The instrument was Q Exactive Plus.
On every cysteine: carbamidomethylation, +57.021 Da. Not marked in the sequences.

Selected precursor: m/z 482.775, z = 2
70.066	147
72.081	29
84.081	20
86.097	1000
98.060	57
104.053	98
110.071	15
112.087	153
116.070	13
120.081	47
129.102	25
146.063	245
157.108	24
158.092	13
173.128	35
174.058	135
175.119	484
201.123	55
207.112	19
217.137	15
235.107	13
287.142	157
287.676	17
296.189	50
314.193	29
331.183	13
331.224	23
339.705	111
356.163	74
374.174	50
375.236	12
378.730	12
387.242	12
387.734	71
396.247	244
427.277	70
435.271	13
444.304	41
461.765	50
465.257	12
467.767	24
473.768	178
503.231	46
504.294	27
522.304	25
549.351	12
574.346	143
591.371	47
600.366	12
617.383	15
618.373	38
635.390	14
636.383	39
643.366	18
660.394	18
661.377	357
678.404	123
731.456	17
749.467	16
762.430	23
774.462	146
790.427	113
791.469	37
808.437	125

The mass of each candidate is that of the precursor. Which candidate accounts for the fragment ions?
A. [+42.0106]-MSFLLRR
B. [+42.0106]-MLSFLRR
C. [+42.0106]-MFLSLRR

[+42.0106]-MLSFLRR, listed as B. The number of matched b and y ions is 7 for A, 11 for B and 7 for C.

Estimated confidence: 0.99
Peak annotations: 86.097 is Imm-L/I, 175.119 is y1, 661.377 is y5-NH3, 146.063 is a1, 396.247 is y6^2, 473.768 is precursor-H2O^2, 287.142 is b2, 112.087 is Imm-R-NH3, 774.462 is y6-NH3, 574.346 is y4-NH3, 174.058 is b1, 678.404 is y5, 790.427 is b6, 339.705 is y5^2, 104.053 is Imm-M, 356.163 is b3-H2O, 387.734 is y6-NH3^2, 427.277 is y3-NH3, 201.123 is int(LS), 374.174 is b3, 296.189 is y4^2, 120.081 is Imm-F, 591.371 is y4, 503.231 is b4-H2O, 444.304 is y3, 173.128 is int(LS-CO), 314.193 is y2-NH3, 504.294 is int(SFLR), 157.108 is y1-H2O, 762.430 is a6, 207.112 is int(SF-CO), 660.394 is y5-H2O, 287.676 is y4-NH3^2, 235.107 is int(SF), 158.092 is y1-NH3, 387.242 is y6-H2O^2